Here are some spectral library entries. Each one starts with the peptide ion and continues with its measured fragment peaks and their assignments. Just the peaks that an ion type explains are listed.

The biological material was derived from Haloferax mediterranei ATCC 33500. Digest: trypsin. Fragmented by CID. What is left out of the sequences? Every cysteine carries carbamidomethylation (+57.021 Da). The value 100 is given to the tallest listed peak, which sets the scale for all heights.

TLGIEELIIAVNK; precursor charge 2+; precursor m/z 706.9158
    72.0800 <25%> immonium V
    86.0969 <34%> immonium L/I
    87.0553 <11%> immonium N
    143.1185 <30%> int. LG-CO
    171.1133 <9%> int. LG
    187.1437 <100%> a2
    215.1390 <55%> b2
    243.1367 <8%> int. IE
    261.1568 <28%> y2
    272.1621 <56%> b3
    357.2485 <16%> a4
    360.2173 <16%> y3
    385.2480 <23%> b4
    431.2634 <16%> y4
    544.3492 <13%> y5
    697.9120 <15%> prec-H2O++
    899.5573 <11%> y8
    1028.5934 <20%> y9
    1198.7007 <36%> y11
Est. probability: 90%

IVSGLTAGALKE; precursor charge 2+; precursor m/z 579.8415
    72.0801 <87%> immonium V
    86.0954 <54%> immonium L/I
    185.1650 <100%> a2
    213.1604 <65%> b2
    276.1512 <15%> y2
    336.1862 <15%> y7-H2O++
    470.2951 <10%> b5
    570.8420 <14%> prec-H2O++
    588.3368 <12%> y6
    624.3751 <10%> b7-H2O
    859.4819 <19%> y9
    883.5250 <10%> b10
    946.5255 <78%> y10
    1045.5852 <10%> y11
Est. probability: 99%

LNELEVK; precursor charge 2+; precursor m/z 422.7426
    86.0956 <100%> immonium L/I
    130.0876 <7%> y1-NH3
    147.1104 <19%> y1
    228.1366 <15%> b2
    229.1154 <9%> int. EV
    243.1310 <2%> int. EL
    246.1777 <15%> y2
    340.1499 <10%> b3-NH3
    357.1729 <7%> b3
    357.2131 <13%> y3-H2O
    375.2205 <4%> y3
    488.3030 <10%> y4
    617.3477 <22%> y5
    714.3724 <10%> y6-NH3
    731.3930 <26%> y6
Est. probability: 99%

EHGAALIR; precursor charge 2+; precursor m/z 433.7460
    86.0954 <18%> immonium L/I
    110.0696 <42%> immonium H
    175.1190 <50%> y1
    249.0968 <82%> b2-H2O
    267.1102 <65%> b2
    288.2044 <15%> y2
    306.1232 <24%> b3-H2O
    313.1858 <10%> int. GAAL
    369.2216 <32%> y7++
    395.1692 <12%> b4
    424.7393 <100%> prec-H2O++
    448.1870 <6%> b5-H2O
    472.3216 <41%> y4
    543.3547 <17%> y5
    600.3883 <29%> y6
Est. probability: 99%